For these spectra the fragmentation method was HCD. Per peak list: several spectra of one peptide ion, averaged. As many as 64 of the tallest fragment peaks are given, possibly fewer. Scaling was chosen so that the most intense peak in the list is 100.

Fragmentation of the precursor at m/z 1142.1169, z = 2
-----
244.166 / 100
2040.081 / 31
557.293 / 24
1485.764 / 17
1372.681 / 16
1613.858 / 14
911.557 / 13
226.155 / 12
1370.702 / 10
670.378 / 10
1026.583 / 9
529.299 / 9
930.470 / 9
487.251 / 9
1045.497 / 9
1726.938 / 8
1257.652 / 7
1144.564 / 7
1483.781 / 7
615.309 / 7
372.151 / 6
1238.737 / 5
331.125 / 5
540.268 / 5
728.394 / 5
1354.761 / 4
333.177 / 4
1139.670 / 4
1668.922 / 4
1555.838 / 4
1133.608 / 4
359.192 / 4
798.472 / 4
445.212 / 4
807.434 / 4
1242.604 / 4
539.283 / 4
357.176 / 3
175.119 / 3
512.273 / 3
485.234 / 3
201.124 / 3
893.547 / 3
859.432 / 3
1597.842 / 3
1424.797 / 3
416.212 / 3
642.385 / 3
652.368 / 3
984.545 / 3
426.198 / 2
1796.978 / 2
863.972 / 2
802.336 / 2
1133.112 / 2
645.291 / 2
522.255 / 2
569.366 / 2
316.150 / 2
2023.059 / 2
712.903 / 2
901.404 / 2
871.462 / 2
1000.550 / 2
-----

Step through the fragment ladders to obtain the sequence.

The precursor ion at m/z 1142.1169 carries charge 2+, so its neutral mass is 2282.219 Da.

y ladder as read from the C-terminus, with water plus a proton (19.018) as the base:
y2 244.166: +225.148 = perhaps K + P (order unknown)
y3 359.192: +115.026 = D
y? 487.251: +128.059 = perhaps Q, or A + G (order unknown)
y? 615.309: +128.058 = Q
y? 728.394: +113.085 = L/I
y? 859.432: +131.038 = M
y? 930.470: +71.038 = A
y? 1045.497: +115.027 = D
y? 1144.564: +99.067 = V
y? 1257.652: +113.088 = L/I
y? 1372.681: +115.029 = D
y? 1485.764: +113.083 = L/I
y? 1613.858: +128.094 = K
y? 1726.938: +113.080 = L/I
Last y ion to whole peptide (MH+): 556.29 = an unread stretch

b series | from N-terminus | start H+ (1.007):
b2 201.124: +200.117 = perhaps L/I + S, or T + V (order unknown)
b3 316.150: +115.026 = D
b5 557.293: +241.143 = perhaps L/I + Q (order unknown)
b6 670.378: +113.085 = L/I
b7 798.472: +128.094 = K
b8 911.557: +113.085 = L/I
b9 1026.583: +115.026 = D
b10 1139.670: +113.087 = L/I
b11 1238.737: +99.067 = V
b? 1424.797: +186.060 = perhaps W, or A + D, or E + G (order unknown)
b? 1555.838: +131.041 = M
b? 1668.922: +113.084 = L/I
b? 1796.978: +128.056 = Q
b? 2040.081: +243.103 = perhaps D + K, or D + Q, or E + N, or G + W (order unknown)
Gap from the last b ion to MH+ - H2O: 225.13 = perhaps K + P (order unknown)

Together the steps give [200.117]D[241.143]LKLDLVDAMLQ[128.059]D[225.148], with each open stretch written as its mass. L = Leu or Ile.

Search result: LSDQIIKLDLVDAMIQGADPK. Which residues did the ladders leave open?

200.117 Da is LS, whose residues add up to 200.116.
241.143 Da is QI, whose residues add up to 241.143.
128.059 Da is GA, whose residues add up to 128.059.
225.148 Da is PK, whose residues add up to 225.148.
Its calculated mass is 2282.219 Da, and the precursor gives 2282.219.

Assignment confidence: confident
Interpreted peaks:
* 201.12 = b2
* 226.16 = y2-H2O
* 244.17 = y2
* 316.15 = b3
* 331.13 = internal SDQ
* 357.18 = internal DQI
* 359.19 = y3
* 372.15 = internal QGAD
* 426.20 = b4-H2O
* 487.25 = y5
* 529.30 = a5
* 539.28 = b5-H2O
* 540.27 = b5-NH3
* 557.29 = b5
* 615.31 = y6
* 642.39 = a6
* 652.37 = b6-H2O
* 670.38 = b6
* 712.90 = b13++
* 728.39 = y7
* 798.47 = b7
* 807.43 = y15++
* 859.43 = y8
* 863.97 = y16++
* 893.55 = b8-H2O
* 911.56 = b8
* 930.47 = y9
* 984.55 = y18++
* 1026.58 = b9
* 1045.50 = y10
* 1133.11 = p-H2O++
* 1133.61 = p-NH3++
* 1139.67 = b10
* 1144.56 = y11
* 1238.74 = b11
* 1257.65 = y12
* 1372.68 = y13
* 1424.80 = b13
* 1485.76 = y14
* 1555.84 = b14
* 1613.86 = y15
* 1668.92 = b15
* 1726.94 = y16
* 1796.98 = b16
* 2023.06 = b19-NH3
* 2040.08 = b19